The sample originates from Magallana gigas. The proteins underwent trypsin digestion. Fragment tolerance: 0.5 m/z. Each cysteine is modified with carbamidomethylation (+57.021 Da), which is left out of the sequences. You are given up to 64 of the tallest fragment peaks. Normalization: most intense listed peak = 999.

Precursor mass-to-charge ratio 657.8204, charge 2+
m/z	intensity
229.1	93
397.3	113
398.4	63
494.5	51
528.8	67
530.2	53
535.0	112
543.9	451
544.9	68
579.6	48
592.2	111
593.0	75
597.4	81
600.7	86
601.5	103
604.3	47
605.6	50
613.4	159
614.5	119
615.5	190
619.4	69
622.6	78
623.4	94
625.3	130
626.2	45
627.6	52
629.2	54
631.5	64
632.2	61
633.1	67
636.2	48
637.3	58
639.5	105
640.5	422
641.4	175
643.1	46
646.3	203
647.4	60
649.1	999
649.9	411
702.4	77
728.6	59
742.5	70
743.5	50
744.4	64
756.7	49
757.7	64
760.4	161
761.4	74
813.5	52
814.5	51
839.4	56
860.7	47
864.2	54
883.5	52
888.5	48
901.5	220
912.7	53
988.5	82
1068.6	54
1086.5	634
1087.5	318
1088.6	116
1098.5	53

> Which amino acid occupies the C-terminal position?
Lysine, written K.

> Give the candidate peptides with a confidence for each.
NNPTQYTVSYK - confident

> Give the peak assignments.
b(2) = 229.1 | y(3) = 397.3 | y(9)++ = 543.9 | y(5) = 597.4 | y(10)++ = 600.7 | parent-H2O++ = 649.1 | y(6) = 760.4 | y(6) isotope = 761.4 | y(7) = 888.5 | b(8)-NH3 = 901.5 | b(9)-NH3 = 988.5 | y(9)-H2O = 1068.6 | y(9) = 1086.5 | y(9) isotope = 1087.5

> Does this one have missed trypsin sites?
None were missed.

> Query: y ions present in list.
y3, y5, y6, y7, y9 and y10.